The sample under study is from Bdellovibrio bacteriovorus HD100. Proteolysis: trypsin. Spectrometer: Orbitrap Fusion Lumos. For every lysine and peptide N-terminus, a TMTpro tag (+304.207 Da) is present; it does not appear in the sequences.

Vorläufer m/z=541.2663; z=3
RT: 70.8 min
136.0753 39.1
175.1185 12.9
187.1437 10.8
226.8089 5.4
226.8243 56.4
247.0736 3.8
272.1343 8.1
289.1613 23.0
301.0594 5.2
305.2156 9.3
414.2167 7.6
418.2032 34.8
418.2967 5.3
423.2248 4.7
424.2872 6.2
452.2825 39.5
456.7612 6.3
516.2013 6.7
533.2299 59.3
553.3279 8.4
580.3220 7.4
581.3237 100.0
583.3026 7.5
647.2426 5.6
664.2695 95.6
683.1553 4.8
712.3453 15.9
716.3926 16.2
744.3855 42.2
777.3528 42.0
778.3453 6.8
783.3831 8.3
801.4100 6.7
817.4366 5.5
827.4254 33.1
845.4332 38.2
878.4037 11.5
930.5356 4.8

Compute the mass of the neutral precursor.
Take the m/z, subtract 1.00728, multiply what remains by 3, and you get 1620.777 Da.

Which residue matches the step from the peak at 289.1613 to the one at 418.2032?
Taking the difference yields 129.0419, in agreement with glutamate (E), residue mass 129.0426.

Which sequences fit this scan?
FEYTLMDENR
P(correct): 99%

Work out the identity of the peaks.
immonium Y (136.0753), y1 (175.1185), int. MD (247.0736), y2-NH3 (272.1343), y2 (289.1613), cleaved tag (305.2156), y3 (418.2032), a1 (424.2872), b1 (452.2825), y4-NH3 (516.2013), y4 (533.2299), a2 (553.3279), b2 (581.3237), y5-NH3 (647.2426), y5 (664.2695), a3 (716.3926), b3 (744.3855), y6 (777.3528), a4 (817.4366), b4-H2O (827.4254), b4 (845.4332), y7 (878.4037)

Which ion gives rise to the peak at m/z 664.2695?
The peak at m/z 664.2695 is the ion y5, which here means the last 5 residues (MDENR), charge 1+.

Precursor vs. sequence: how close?
The calculated m/z equals 541.2666; accordingly, the error equals -0.5 ppm.

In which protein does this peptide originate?
Uncharacterized protein (Bd2391, Q6MKJ7), residues 45 to 54.

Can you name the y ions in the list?
y1, y2, y3, y4, y5, y6 and y7.